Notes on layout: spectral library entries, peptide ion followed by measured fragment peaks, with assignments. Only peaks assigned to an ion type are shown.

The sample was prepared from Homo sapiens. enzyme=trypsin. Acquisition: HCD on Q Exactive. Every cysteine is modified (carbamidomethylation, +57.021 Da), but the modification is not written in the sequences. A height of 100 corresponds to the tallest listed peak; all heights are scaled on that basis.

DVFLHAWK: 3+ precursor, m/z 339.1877
[72.082,33] Imm-V, [84.082,18] Imm-K-NH3
[86.098,36] Imm-L/I, [88.040,15] a1
[110.073,19] Imm-H, [120.082,63] Imm-F
[129.103,14] y1-H2O, [130.087,10] y1-NH3
[147.115,14] y1, [187.110,100] a2
[209.108,16] int. HA, [233.168,28] int. FL-CO
[251.155,9] int. LH, [261.163,7] int. FL
[271.151,34] y4++, [322.191,6] int. LHA
[327.690,16] y5++, [333.197,13] y2
[401.232,17] y6++, [404.234,17] y3
[523.288,4] y4-H2O, [541.290,25] y4
[654.372,8] y5
Confidence: 99%

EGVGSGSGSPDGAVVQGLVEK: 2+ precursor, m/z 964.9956
[147.114,10] y1, [187.074,8] b2
[244.095,5] int. DGA, [258.152,10] a3
[268.133,8] b3-H2O, [276.159,12] y2
[343.171,5] b4, [375.233,15] y3
[412.187,7] b5-H2O, [469.214,6] b6-H2O
[545.341,22] y5, [556.253,9] b7-H2O
[606.344,9] y12++, [673.395,20] y6
[700.299,13] b9-H2O, [718.312,7] b9
[772.473,26] y7, [822.409,5] y18++
[871.541,13] y8, [999.609,18] y10
[1211.683,100] y12, [1280.714,7] y13-H2O
[1298.715,15] y13, [1355.719,22] y14
[1442.747,8] y15, [1499.803,18] y16
[1643.827,7] y18
Confidence: 99%